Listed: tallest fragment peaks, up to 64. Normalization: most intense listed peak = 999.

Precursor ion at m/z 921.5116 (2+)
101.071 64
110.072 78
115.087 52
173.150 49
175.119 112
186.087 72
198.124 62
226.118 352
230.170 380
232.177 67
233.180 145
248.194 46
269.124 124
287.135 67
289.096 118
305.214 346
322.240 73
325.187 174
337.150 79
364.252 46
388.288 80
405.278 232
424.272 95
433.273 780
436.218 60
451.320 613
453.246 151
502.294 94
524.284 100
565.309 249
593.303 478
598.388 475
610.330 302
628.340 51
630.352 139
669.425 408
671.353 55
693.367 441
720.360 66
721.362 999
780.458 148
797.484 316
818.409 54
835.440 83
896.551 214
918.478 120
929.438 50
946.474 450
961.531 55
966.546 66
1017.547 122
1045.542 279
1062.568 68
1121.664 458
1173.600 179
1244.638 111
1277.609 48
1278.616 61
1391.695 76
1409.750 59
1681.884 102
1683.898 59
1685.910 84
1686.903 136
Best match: (tmtpro)-QC(cam)QPQVQAFK(tmtpro) (confident)
Elemental formula: C69[13C]14H134N18[15N]4O22S | Theoretical neutral mass: 1841.0115 Da | Mass error: -1.5 ppm | Share of listed intensity explained: 74% | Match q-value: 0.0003 | Protein: Cytochrome c oxidase assembly factor 4 homolog, mitochondrial (COA4, Q9NYJ1) | Precursor neutral mass: 1841.009 Da
Peak labels: Q immonium at 101.071, int QP-CO at 198.124, int QP at 226.118, int C(cam)Q at 289.096, cleaved tag at 305.214, int PQV at 325.187, a1 at 405.278, b1 at 433.273, y1 at 451.320, int QPQV at 453.246, int PQVQA at 524.284, a2 at 565.309, b2 at 593.303, y2 at 598.388, y3 at 669.425, int PQVQAF at 671.353, a3 at 693.367, b3 at 721.362, y4-NH3 at 780.458, y4 at 797.484, b4 at 818.409, y5 at 896.551, a5 at 918.478, b5-NH3 at 929.438, b5 at 946.474, a6 at 1017.547, b6 at 1045.542, y7 at 1121.664, b7 at 1173.600, b8 at 1244.638, b9 at 1391.695, y9 at 1409.750

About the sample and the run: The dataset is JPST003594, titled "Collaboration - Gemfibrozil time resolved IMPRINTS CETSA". The analysed material came from Homo sapiens. Proteins were cut into peptides with trypsin. Data were collected with HCD fragmentation on Q Exactive.